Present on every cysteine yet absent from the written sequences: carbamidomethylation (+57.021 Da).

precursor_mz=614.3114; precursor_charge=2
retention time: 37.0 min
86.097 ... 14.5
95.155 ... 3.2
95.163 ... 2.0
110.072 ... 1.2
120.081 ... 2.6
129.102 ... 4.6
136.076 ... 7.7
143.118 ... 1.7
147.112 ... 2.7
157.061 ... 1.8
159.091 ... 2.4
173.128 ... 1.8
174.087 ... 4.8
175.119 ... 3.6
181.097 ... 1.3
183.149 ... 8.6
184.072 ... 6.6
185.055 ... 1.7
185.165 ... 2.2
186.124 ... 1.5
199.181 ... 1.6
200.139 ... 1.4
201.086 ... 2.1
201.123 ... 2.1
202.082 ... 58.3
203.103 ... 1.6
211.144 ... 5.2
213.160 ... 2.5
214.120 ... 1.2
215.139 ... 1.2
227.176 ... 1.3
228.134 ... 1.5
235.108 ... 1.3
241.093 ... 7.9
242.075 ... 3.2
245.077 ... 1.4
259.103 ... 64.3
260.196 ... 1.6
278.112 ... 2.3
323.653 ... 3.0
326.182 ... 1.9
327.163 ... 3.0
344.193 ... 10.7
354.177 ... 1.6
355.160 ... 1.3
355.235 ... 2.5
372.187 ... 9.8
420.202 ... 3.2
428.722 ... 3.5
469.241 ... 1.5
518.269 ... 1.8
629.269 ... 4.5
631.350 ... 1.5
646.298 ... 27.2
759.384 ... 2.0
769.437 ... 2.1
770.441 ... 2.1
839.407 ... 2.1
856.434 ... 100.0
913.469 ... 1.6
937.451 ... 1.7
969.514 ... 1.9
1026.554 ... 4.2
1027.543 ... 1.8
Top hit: NSGLPIPENMR
Posterior probability: 0.99
Also possible: none
Modified residues: none
Chemical formula: C51H86N16O17S
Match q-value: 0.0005
Measured neutral mass: 1226.608 Da
Matched peaks: 86.097 [imm(L/I)], 174.087 [a2], 175.119 [y1], 183.149 [int LP-CO], 184.072 [b2-H2O], 185.055 [b2-NH3], 202.082 [b2], 211.144 [int LP], 241.093 [b3-H2O], 242.075 [b3-NH3], 259.103 [b3], 323.653 [y5++], 344.193 [a4], 354.177 [b4-H2O], 355.160 [b4-NH3], 372.187 [b4], 420.202 [y3], 428.722 [y7++], 469.241 [b5], 629.269 [y5-NH3], 646.298 [y5], 759.384 [y6], 839.407 [y7-NH3], 856.434 [y7], 969.514 [y8]

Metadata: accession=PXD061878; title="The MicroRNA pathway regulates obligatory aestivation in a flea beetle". Sampled organism(s): Psylliodes chrysocephalus. Experimental condition: material: whole body, adult females (pool of 4). The protein sample was treated with trypsin for digestion. Mass spectrometer Q Exactive, fragmentation HCD.